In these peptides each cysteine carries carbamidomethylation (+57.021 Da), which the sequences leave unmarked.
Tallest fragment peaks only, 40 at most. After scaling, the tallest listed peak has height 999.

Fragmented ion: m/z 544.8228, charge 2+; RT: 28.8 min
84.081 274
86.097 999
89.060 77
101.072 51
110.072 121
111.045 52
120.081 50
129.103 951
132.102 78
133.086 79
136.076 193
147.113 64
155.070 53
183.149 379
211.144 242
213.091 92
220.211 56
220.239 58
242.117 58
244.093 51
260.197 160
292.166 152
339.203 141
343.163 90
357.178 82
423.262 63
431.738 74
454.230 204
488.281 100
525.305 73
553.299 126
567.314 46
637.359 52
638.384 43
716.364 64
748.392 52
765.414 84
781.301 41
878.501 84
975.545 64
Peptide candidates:
1. LPLQDVYKI: 99%
PTMs: none
Molecular formula: C52H85N11O14
Bond coverage: 8 of 8
Protein match: Elongation factor 1-alpha (TEF1, P02994)
Observed mass: 1087.631 Da
Peptide ends: one end was not made by the enzyme
Order taken from the database: none
Fragment matches: y1 = 132.102, y2 = 260.197, y3 = 423.262, y5 = 637.359, y6 = 765.414, y7 = 878.501, y8 = 975.545, y8++ = 488.281, b2 = 211.144, b5 = 567.314, y6-NH3 = 748.392, a2 = 183.149, internal QD = 244.093, internal YK = 292.166, internal PLQ = 339.203, internal QDV = 343.163, internal LQD = 357.178, internal PLQD = 454.230, internal PLQDV = 553.299, internal PLQDVY = 716.364, imm(K-NH3) = 84.081, imm(L/I) = 86.097, imm(Q) = 101.072, imm(Y) = 136.076

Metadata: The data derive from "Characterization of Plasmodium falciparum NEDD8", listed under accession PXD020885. organism=Saccharomyces cerevisiae. The sample: strain: BY4741; material: anti-HA immunoprecipitate of cell lysate; genotype: rub1 deletion expressing HA-tagged P. falciparum NEDD8; treatment: anti-HA immunoprecipitation; medium: YPD; extract: in-gel tryptic digest. Cleavage enzyme: trypsin. Recorded with HCD fragmentation (instrument: Q Exactive HF).